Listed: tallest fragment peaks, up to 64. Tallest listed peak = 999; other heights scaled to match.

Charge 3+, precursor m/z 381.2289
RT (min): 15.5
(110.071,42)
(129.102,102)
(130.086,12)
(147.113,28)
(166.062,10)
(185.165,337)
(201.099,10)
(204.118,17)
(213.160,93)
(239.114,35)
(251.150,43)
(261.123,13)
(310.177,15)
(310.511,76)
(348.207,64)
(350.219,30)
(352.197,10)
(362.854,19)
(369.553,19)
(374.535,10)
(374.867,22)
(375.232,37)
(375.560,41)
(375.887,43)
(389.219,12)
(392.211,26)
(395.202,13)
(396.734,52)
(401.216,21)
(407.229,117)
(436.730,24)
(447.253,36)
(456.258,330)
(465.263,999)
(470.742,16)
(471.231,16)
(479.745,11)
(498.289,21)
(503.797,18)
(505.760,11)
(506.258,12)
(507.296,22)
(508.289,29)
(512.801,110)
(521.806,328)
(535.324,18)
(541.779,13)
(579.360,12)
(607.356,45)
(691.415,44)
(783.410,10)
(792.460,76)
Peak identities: y1 +K at 147.113 | y2 +Y at 310.177 | y3 +P at 407.229 | y3^2+ at 204.118 | y4 +K at 535.324 | y6 +GV at 691.415 | y7 +T at 792.460 | y7^2+ at 396.734 | y8^2+ +H at 465.263 | y8^3+ at 310.511 | y9^2+ +I at 521.806 | y9^3+ at 348.207 | b2 +VI at 213.160 | b3 +H at 350.219 | b5 +TG at 508.289 | b6 +V at 607.356 | b9^2+ +KPY at 498.289 | y1-H2O at 129.102 | y1-NH3 at 130.086 | y3-H2O at 389.219 | y8-H2O^2+ at 456.258 | y9-H2O^2+ at 512.801 | a2 at 185.165 | a6 at 579.360 | internal HT at 239.114 | internal IH at 251.150 | internal PY at 261.123 | internal IHT at 352.197 | internal HTGV at 395.202 | immonium H at 110.071
Candidate: VIHTGVKPYK 99%
Formula: C54H88N14O13; Theoretical neutral mass: 1140.6655 Da; Precursor error: -0.6 ppm; Explained intensity: 87%; Bonds covered: 9 of 9

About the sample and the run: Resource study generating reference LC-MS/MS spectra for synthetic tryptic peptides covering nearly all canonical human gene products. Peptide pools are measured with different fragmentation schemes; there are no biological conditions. Sample details: run type: standard. The method of fragmentation was HCD. These are synthetic peptides, not a digest.